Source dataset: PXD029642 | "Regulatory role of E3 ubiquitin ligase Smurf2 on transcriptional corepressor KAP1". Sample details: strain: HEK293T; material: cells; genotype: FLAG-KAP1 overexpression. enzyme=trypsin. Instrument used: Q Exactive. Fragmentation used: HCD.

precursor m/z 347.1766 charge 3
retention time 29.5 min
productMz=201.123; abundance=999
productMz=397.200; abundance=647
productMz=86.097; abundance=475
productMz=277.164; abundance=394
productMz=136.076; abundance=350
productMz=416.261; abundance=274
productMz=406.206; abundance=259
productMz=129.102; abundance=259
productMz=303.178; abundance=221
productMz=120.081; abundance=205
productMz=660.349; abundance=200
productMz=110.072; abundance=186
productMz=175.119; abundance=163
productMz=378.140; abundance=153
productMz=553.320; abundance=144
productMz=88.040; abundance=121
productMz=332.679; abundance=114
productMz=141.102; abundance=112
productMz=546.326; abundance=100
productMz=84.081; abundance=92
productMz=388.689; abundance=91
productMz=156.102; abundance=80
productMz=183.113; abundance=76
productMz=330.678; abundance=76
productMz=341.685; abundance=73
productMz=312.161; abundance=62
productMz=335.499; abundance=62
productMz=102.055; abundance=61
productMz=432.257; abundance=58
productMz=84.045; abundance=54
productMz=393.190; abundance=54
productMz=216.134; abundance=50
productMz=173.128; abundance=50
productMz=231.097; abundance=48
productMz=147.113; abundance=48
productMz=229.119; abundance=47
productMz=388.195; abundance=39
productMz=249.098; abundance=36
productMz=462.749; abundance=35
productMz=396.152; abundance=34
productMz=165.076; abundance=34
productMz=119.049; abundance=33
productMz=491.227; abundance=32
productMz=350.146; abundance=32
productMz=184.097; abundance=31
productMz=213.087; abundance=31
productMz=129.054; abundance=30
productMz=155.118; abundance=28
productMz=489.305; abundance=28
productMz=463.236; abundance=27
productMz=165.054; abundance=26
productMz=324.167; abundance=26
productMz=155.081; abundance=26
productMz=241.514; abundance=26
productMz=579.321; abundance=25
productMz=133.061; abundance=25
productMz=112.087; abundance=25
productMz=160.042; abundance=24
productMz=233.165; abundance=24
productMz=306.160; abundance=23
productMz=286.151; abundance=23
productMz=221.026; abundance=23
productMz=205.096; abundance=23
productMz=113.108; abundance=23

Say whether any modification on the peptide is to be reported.
No, none.

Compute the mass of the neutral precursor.
Applying (m/z − 1.00728) × 3 yields 1038.508 Da.

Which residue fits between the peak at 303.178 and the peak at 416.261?
Gap 113.083: leucine or isoleucine (L/I), residue mass 113.084.

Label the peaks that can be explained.
| m/z | ion |
|---|---|
| 175.119 | y1 +R |
| 303.178 | y2 +Q |
| 416.261 | y3 +L |
| 553.320 | y4 +H |
| 277.164 | y4++ |
| 341.685 | y5++ +E |
| 406.206 | y6++ +E |
| 462.749 | y7++ +I |
| 229.119 | b2 +DI |
| 286.151 | y2-NH3 |
| 332.679 | y5-H2O++ |
| 397.200 | y6-H2O++ |
| 88.040 | a1 |
| 201.123 | a2 |
| 378.140 | int. EEH-H2O |
| 396.152 | int. EEH |
| 84.045 | imm. E-H2O |
| 86.097 | imm. L/I |
| 102.055 | imm. E |
| 110.072 | imm. H |
| 112.087 | imm. R-NH3 |

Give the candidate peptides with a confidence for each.
1. DIEEHLQR, probability 99%